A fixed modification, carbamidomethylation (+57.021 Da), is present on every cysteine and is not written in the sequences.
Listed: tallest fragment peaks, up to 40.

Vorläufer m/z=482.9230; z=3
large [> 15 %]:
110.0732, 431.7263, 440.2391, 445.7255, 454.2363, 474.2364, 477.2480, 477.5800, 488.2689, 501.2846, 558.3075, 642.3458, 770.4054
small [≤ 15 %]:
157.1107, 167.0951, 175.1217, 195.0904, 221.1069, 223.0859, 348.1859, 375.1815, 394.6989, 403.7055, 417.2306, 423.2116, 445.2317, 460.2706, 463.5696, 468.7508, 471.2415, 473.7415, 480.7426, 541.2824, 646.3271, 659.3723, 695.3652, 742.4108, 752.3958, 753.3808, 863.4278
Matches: none found

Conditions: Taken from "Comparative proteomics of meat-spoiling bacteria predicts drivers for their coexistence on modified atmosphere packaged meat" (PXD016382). Sample conditions: material: bacterial cells; medium: meat simulation medium; time: exponential growth phase. enzyme=trypsin. The peptide ions were fragmented by HCD; the mass spectrometer was Q Exactive HF-X.